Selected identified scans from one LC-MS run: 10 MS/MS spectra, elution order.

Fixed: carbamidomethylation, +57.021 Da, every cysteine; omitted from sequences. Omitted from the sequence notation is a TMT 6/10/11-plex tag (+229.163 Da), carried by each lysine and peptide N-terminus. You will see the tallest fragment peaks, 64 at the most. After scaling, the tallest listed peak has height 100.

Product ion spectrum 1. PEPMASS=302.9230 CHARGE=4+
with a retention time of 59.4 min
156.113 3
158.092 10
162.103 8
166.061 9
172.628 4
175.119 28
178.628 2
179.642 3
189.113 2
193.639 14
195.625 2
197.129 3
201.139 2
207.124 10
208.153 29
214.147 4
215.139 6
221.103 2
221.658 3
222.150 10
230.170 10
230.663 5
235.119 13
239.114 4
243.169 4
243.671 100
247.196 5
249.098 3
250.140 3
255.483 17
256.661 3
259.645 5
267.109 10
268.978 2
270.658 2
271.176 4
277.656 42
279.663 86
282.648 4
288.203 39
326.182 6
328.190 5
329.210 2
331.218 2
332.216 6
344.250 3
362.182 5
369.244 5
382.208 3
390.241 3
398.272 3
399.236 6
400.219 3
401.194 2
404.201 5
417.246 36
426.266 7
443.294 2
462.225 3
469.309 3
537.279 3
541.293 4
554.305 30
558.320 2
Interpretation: RGDPHELR
Match probability: 0.99
Labelled peaks: 158.09 is y1-NH3, 175.12 is y1, 193.64 is b1++, 207.12 is int(PH-CO), 222.15 is b2++, 230.17 is whole tag, 235.12 is int(PH), 239.11 is int(HE-CO), 249.10 is int(HE-H2O), 267.11 is int(HE), 270.66 is b3-H2O++, 271.18 is y2-NH3, 277.66 is y4++, 279.66 is b3++, 288.20 is y2, 326.18 is y5++, 328.19 is b4++, 399.24 is y3-H2O, 400.22 is y3-NH3, 417.25 is y3, 426.27 is b2-NH3, 443.29 is b2, 537.28 is y4-NH3, 541.29 is b3-NH3, 554.31 is y4, 558.32 is b3

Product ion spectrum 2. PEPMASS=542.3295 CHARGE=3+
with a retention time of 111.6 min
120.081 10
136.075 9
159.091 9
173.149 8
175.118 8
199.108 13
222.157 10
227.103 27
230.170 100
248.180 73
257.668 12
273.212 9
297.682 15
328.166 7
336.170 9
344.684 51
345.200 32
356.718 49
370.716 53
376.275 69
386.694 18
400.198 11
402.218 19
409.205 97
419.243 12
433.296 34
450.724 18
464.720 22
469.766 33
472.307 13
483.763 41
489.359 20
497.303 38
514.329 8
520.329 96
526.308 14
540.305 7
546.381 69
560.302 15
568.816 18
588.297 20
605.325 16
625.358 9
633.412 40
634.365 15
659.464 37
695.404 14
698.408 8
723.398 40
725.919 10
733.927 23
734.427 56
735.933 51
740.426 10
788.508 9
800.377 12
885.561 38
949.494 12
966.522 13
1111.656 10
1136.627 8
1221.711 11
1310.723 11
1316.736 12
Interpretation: QRPEPELGLK
Match probability: 0.95
Labelled peaks: 230.17 is whole tag, 257.67 is b2++, 297.68 is b3-NH3++, 370.72 is b4++, 376.28 is y1, 419.24 is b5++, 483.76 is b6++, 489.36 is y2, 497.30 is b2-NH3, 514.33 is b2, 540.31 is b7++, 546.38 is y3, 560.30 is b8-NH3++, 568.82 is b8++, 625.36 is b9++, 659.46 is y4, 723.40 is b4-NH3, 740.43 is b4, 788.51 is y5, 885.56 is y6, 949.49 is b6-NH3, 966.52 is b6, 1111.66 is y8, 1136.63 is b8

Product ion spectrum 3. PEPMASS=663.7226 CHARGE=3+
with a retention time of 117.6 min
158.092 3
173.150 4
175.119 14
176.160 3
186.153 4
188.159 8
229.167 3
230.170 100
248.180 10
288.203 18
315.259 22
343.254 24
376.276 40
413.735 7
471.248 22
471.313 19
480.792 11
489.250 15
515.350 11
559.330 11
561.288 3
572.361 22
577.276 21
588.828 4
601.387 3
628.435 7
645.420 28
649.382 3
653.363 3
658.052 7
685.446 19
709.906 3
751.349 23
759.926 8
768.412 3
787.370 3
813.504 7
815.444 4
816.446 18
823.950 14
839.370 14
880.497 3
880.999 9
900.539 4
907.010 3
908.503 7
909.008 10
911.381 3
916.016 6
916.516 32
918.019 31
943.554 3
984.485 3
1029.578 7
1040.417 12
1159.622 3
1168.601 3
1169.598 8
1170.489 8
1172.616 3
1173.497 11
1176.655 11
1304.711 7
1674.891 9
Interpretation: LQTLQSENSNLRK
Match probability: 0.99
Labelled peaks: 230.17 is whole tag, 315.26 is a1, 343.25 is b1, 376.28 is y1, 471.31 is b2, 480.79 is y6++, 515.35 is y2-NH3, 572.36 is b3, 588.83 is y8++, 628.44 is y3-NH3, 658.05 is p-NH3+++, 685.45 is b4, 759.93 is y11++, 813.50 is b5, 815.44 is y12-NH3++, 823.95 is y12++, 900.54 is b6, 943.55 is y6-NH3, 1029.58 is b7, 1159.62 is y8-NH3, 1176.66 is y8, 1304.71 is y9

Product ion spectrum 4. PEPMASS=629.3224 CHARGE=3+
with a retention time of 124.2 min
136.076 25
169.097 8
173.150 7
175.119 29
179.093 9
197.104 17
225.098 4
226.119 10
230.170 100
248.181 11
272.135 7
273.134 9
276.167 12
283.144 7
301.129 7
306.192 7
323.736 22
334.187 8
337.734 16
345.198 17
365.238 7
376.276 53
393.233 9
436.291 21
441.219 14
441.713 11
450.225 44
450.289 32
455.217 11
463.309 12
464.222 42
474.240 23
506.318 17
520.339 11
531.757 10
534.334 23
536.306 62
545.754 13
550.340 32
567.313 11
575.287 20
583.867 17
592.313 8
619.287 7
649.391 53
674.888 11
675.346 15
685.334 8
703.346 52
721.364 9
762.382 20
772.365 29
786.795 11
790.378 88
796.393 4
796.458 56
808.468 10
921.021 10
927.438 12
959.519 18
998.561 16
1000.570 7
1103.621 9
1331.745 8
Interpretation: DETQSHYFLCK
Match probability: 0.99
Labelled peaks: 136.08 is immonium Y, 197.10 is int(SH-CO), 225.10 is int(SH), 230.17 is whole tag, 273.13 is int(HY-CO), 301.13 is int(HY), 345.20 is b1, 376.28 is y1, 455.22 is b6-H2O++, 464.22 is b6++, 474.24 is b2, 536.31 is y2, 545.75 is b7++, 575.29 is b3, 592.31 is y7++, 619.29 is b8++, 649.39 is y3, 685.33 is b4-H2O, 703.35 is b4, 762.38 is y10-H2O++, 772.37 is b5-H2O, 790.38 is b5, 796.46 is y4, 927.44 is b6, 959.52 is y5

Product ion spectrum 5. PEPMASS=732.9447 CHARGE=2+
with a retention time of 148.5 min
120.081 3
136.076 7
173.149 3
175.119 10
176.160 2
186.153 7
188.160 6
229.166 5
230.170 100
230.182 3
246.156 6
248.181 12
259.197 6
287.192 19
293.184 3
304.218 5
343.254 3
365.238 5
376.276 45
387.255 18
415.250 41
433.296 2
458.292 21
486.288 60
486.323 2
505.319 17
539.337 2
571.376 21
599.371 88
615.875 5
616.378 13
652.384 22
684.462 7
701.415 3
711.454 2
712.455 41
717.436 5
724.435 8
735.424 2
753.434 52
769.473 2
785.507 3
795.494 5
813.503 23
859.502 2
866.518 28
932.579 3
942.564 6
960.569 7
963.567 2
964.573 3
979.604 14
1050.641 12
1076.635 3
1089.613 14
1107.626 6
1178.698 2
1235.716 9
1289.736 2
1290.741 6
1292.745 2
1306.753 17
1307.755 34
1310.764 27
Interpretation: GQALITFEK
Match probability: 0.99
Labelled peaks: 120.08 is immonium F, 230.17 is whole tag, 259.20 is a1, 287.19 is b1, 376.28 is y1, 387.26 is a2, 415.25 is b2, 458.29 is a3, 486.29 is b3, 505.32 is y2, 571.38 is a4, 599.37 is b4, 652.38 is y3, 684.46 is a5, 712.46 is b5, 724.44 is p-NH3++, 735.42 is y4-H2O, 753.43 is y4, 785.51 is a6, 795.49 is b6-H2O, 813.50 is b6, 866.52 is y5, 932.58 is a7, 942.56 is b7-H2O, 960.57 is b7, 979.60 is y6, 1050.64 is y7, 1089.61 is b8, 1178.70 is y8

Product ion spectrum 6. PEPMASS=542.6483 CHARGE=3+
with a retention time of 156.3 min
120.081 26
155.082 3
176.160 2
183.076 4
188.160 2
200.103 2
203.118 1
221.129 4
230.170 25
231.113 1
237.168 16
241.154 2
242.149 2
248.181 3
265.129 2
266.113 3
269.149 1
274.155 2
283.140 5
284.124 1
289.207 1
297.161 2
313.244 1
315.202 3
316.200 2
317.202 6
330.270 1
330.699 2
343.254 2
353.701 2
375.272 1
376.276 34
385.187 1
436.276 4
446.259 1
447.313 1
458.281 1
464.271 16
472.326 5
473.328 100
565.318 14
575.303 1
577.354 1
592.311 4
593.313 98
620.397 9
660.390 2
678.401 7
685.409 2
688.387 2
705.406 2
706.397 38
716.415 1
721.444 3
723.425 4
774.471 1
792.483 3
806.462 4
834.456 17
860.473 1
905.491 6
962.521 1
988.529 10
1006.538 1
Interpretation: SFEIQATFPK
Match probability: 0.99
Labelled peaks: 120.08 is immonium F, 200.10 is int(QA), 230.17 is whole tag, 237.17 is y2++, 242.15 is int(IQ), 289.21 is a1, 317.20 is b1, 376.28 is y1, 436.28 is a2, 446.26 is b2-H2O, 464.27 is b2, 473.33 is y2, 565.32 is a3, 575.30 is b3-H2O, 593.31 is b3, 620.40 is y3, 678.40 is a4, 688.39 is b4-H2O, 706.40 is b4, 721.44 is y4, 774.47 is y5-H2O, 792.48 is y5, 806.46 is a5, 834.46 is b5, 905.49 is b6, 988.53 is b7-H2O, 1006.54 is b7

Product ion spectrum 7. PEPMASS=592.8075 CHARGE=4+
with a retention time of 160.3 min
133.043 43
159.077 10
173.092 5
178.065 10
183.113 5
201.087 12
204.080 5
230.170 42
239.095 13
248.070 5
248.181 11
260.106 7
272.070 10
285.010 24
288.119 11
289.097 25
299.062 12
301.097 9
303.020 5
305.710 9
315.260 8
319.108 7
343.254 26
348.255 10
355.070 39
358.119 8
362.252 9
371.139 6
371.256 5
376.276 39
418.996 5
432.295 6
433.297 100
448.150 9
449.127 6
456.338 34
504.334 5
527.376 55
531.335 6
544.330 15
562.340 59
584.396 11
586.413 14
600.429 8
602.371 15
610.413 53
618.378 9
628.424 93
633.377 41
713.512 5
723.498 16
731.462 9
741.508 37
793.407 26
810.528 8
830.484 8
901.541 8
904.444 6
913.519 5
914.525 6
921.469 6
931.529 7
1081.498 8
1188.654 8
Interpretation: LLATLCSAEVCQCAEGK
Match probability: 0.99
Labelled peaks: 133.04 is immonium C(cam), 159.08 is int(SA), 173.09 is int(AT), 201.09 is int(AE), 230.17 is whole tag, 248.07 is int(CS), 260.11 is int(VC), 288.12 is int(SAE), 289.10 is int(CQ), 301.10 is int(CSA-H2O), 315.26 is a1, 319.11 is int(CSA), 343.25 is b1, 376.28 is y1, 433.30 is y2, 448.15 is int(CSAE), 449.13 is int(CQC), 456.34 is b2, 527.38 is b3, 544.33 is y3-H2O, 562.34 is y3, 600.43 is a4, 610.41 is b4-H2O, 628.42 is b4, 633.38 is y4, 713.51 is a5, 723.50 is b5-H2O, 741.51 is b5, 793.41 is y5, 901.54 is b6, 904.44 is y6-NH3, 921.47 is y6, 1081.50 is y7, 1188.65 is b9

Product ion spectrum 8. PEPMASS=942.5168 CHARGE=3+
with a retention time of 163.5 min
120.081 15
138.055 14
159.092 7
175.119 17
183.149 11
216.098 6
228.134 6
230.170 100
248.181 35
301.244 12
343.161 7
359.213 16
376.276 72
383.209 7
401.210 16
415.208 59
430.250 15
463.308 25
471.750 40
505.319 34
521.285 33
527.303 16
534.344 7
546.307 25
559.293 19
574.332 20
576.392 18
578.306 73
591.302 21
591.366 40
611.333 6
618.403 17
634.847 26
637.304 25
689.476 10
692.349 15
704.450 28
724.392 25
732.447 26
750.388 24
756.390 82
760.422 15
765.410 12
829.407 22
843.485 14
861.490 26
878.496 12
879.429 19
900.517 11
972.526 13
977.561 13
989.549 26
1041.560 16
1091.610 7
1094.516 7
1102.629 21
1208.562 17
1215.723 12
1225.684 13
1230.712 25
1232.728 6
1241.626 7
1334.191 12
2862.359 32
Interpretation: VM[+15.9949]DTHLVNIQDVILQENLEK
Match probability: 0.99
Labelled peaks: 228.13 is int(NI), 230.17 is whole tag, 301.24 is a1, 343.16 is int(QDV), 376.28 is y1, 415.21 is b5++, 471.75 is b6++, 505.32 is y2, 521.29 is b7++, 527.30 is b3-CH4SO, 578.31 is b8++, 591.30 is b3, 618.40 is y3, 634.85 is b9++, 692.35 is b4, 732.45 is y4, 756.39 is b11++, 765.41 is b5-CH4SO, 829.41 is b5, 843.49 is y5-H2O, 861.49 is y5, 878.50 is b6-CH4SO, 972.53 is y6-NH3, 977.56 is b7-CH4SO, 989.55 is y6, 1041.56 is b7, 1091.61 is b8-CH4SO, 1102.63 is y7, 1215.72 is y8

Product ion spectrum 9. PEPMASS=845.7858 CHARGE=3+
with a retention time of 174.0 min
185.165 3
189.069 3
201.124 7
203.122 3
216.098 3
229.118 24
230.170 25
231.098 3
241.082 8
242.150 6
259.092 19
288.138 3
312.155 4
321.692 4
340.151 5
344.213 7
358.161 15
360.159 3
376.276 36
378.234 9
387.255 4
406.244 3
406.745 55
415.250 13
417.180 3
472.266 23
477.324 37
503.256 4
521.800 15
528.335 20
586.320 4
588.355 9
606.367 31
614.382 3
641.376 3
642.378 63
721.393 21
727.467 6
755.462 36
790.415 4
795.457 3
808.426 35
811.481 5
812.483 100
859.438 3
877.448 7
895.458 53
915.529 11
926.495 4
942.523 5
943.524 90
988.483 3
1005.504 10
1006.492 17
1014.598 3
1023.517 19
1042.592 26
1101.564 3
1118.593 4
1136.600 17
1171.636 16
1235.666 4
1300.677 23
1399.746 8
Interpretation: NALNIGMVEEVLQSSDETK
Match probability: 0.99
Labelled peaks: 189.07 is int(GM), 201.12 is int(VE-CO), 216.10 is int(QS), 229.12 is int(VE), 230.17 is whole tag, 231.10 is int(ET), 241.08 is int(EE-H2O), 242.15 is int(LQ), 259.09 is int(EE), 288.14 is int(GMV), 340.15 is int(VEE-H2O), 344.21 is b1, 358.16 is int(VEE), 360.16 is int(MVE), 376.28 is y1, 387.26 is a2, 415.25 is b2, 417.18 is int(GMVE), 477.32 is y2, 503.26 is y7-H2O++, 528.34 is b3, 588.36 is y3-H2O, 606.37 is y3, 614.38 is a4, 642.38 is b4, 721.39 is y4, 727.47 is a5, 755.46 is b5, 790.42 is y5-H2O, 795.46 is b6-NH3, 808.43 is y5, 812.48 is b6, 877.45 is y6-H2O, 895.46 is y6, 915.53 is a7, 926.50 is b7-NH3, 943.52 is b7, 1005.50 is y7-H2O, 1006.49 is y7-NH3, 1014.60 is a8, 1023.52 is y7, 1042.59 is b8, 1118.59 is y8-H2O, 1136.60 is y8, 1171.64 is b9, 1235.67 is y9, 1300.68 is b10, 1399.75 is b11

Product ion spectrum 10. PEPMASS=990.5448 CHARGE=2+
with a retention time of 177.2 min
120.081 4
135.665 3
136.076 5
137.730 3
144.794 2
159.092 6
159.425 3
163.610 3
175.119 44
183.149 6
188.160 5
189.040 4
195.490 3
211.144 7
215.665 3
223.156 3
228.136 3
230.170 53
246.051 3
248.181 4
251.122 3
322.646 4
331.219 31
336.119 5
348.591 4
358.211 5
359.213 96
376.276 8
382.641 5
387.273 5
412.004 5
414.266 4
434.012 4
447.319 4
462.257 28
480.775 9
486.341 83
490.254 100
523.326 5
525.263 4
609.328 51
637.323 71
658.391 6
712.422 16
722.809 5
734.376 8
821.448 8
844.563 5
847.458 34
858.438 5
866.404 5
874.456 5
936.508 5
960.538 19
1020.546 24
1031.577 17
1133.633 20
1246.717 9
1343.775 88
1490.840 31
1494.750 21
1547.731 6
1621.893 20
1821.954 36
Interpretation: EMFPIIAQYGDVLVR
Match probability: 0.99
Labelled peaks: 120.08 is immonium F, 136.08 is immonium Y, 175.12 is y1, 183.15 is int(PI-CO), 211.14 is int(PI), 230.17 is whole tag, 331.22 is a1, 336.12 is int(YGD), 358.21 is int(FPI), 359.21 is b1, 387.27 is y3, 462.26 is a2, 486.34 is y4, 490.25 is b2, 523.33 is int(PIIAQ), 609.33 is a3, 637.32 is b3, 658.39 is y6, 734.38 is b4, 821.45 is y7, 847.46 is b5, 960.54 is b6, 1020.55 is y9, 1031.58 is b7, 1133.63 is y10, 1246.72 is y11, 1343.78 is y12, 1490.84 is y13, 1494.75 is b11, 1621.89 is y14

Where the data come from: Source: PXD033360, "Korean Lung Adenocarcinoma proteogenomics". Sampled organism(s): Homo sapiens. The sample: material: lung tissue; clinical group: never-smoker lung adenocarcinoma without EGFR or ALK alteration; extract: tryptic peptides, high-pH reversed-phase fraction, global proteome; fraction: 13. Proteolysis: trypsin. For these measurements the instrument was Q Exactive and fragmentation was done by HCD.